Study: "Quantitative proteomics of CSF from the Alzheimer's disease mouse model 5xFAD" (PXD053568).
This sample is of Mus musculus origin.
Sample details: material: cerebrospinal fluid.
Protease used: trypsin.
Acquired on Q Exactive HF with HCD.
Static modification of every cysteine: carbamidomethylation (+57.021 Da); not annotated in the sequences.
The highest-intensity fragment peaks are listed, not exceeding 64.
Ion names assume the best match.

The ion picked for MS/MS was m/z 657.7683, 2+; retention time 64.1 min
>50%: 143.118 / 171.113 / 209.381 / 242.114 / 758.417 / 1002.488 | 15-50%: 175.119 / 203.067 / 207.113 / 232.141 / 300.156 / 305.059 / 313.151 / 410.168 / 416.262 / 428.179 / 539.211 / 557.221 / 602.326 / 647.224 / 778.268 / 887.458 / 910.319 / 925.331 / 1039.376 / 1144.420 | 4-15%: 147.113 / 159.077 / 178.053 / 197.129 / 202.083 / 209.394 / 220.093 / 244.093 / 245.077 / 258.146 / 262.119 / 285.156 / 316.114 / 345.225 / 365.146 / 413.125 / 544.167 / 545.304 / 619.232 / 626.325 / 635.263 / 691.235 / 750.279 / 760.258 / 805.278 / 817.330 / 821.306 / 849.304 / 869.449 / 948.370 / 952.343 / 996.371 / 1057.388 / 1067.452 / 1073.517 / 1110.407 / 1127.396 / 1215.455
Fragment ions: 220.093 -> y2 +NS, 635.263 -> y5 +HMF, 910.319 -> y7 +CD, 1057.388 -> y8 +F, 1144.420 -> y9 +S, 1215.455 -> y10 +A, 171.113 -> b2 +VA, 258.146 -> b3 +S, 817.330 -> b7, 948.370 -> b8 +M, 202.083 -> y2-H2O, 203.067 -> y2-NH3, 1039.376 -> y8-H2O, 1127.396 -> y9-NH3, 143.118 -> a2, 413.125 -> internal-CDH, 544.167 -> internal-CDHM
Match: VASFCDHMFNS (0.99)
Modified residues: only the fixed ones
Calculated monoisotopic mass: 1313.5169 Da
Error: +3.9 ppm
Cleavage: one end was not made by the enzyme
Order not shown by the fragments: C5-D6, N10-S11